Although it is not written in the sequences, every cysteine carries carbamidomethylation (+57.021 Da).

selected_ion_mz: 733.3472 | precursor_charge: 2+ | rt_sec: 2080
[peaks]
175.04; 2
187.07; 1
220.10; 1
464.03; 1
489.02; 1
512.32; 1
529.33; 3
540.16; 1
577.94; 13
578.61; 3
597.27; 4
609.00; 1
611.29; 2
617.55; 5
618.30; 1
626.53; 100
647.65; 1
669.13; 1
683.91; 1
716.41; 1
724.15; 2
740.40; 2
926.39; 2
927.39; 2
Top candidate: VDPPMGEEGNHKR
Estimated probability: 99%
Share of listed intensity explained: 81%; Bonds covered: 6 of 12; Protein match: La-related protein 1 (Larp1, Q6ZQ58); Location: 1003-1015; Neutral mass: 1464.680 Da; Stretches of unproven order: V1-D2, M5-G6, G9-K12
Annotation: y1 (175.04); y9 2+ (529.33); y10 2+ (577.94); b6 (597.27); y5 (611.29); y11 2+ (626.53)

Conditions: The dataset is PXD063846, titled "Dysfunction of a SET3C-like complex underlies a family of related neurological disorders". The sample analysed here came from Mus musculus. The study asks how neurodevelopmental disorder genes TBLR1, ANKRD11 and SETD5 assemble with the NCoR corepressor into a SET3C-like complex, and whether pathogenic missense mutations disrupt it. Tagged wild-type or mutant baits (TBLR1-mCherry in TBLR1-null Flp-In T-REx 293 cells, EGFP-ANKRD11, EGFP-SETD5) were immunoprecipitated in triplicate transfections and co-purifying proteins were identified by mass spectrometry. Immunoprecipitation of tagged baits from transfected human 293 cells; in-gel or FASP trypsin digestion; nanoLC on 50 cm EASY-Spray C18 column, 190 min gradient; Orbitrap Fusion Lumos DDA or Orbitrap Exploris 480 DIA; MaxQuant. Digestion enzyme: trypsin. MS/MS fragmentation: HCD. Fragments were measured at unit resolution, so match them within 0.5 m/z.